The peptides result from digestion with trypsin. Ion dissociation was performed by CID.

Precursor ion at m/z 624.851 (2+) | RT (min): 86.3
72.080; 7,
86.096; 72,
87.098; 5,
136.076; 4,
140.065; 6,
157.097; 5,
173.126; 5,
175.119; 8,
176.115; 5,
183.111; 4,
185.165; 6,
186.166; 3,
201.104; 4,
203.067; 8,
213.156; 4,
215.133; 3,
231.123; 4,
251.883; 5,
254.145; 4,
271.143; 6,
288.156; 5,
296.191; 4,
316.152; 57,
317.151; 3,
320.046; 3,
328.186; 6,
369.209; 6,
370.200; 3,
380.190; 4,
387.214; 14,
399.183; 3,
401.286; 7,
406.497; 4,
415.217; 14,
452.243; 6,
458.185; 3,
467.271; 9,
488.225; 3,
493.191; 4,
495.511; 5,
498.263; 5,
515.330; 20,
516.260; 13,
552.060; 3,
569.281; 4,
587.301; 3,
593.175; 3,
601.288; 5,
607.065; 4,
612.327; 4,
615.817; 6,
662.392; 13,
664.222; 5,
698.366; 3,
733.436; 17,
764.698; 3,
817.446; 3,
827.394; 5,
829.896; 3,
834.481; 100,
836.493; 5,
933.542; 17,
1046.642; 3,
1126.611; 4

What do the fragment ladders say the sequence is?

Precursor: m/z 624.851; charge: 2+; neutral mass: 1247.687 Da.

y series read C-terminus first; origin at water plus a proton (19.018):
y1 175.119: +156.101 = R
y3 401.286: +226.167 = a gap consistent with L/I + L/I
y4 515.330: +114.044 = N
y5 662.392: +147.062 = F
y6 733.436: +71.044 = A
y7 834.481: +101.045 = T
y8 933.542: +99.061 = V
y9 1046.642: +113.100 = L/I
Between the last y ion and the whole peptide (MH+): 202.05 = a mass that would fit D + S

b ions: N-terminus first, starting mass one proton (1.007):
b2 203.067: +202.060 = a mass that would fit A + M, or D + S
b3 316.152: +113.085 = L/I
b4 415.217: +99.065 = V
b5 516.260: +101.043 = T
b6 587.301: +71.041 = A

Reading, N- to C-terminus: [202.060 Da]LVTAFN[226.167 Da]R (unresolved stretches are given as masses). Read L as L or I.

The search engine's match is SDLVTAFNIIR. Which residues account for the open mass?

202.060 Da is SD, whose residues add up to 202.059.
226.167 Da is II, whose residues add up to 226.168.
The peptide's calculated mass is 1247.687 Da.

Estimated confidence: 0.99
Peak assignments: 72.080 (imm. V) | 86.096 (imm. L/I) | 175.119 (y1) | 203.067 (b2) | 288.156 (a3) | 316.152 (b3) | 328.186 (DLV internal) | 401.286 (y3) | 415.217 (b4) | 467.271 (y8++) | 498.263 (b5-H2O) | 515.330 (y4) | 516.260 (b5) | 587.301 (b6) | 662.392 (y5) | 733.436 (y6) | 817.446 (y7-NH3) | 834.481 (y7) | 933.542 (y8) | 1046.642 (y9)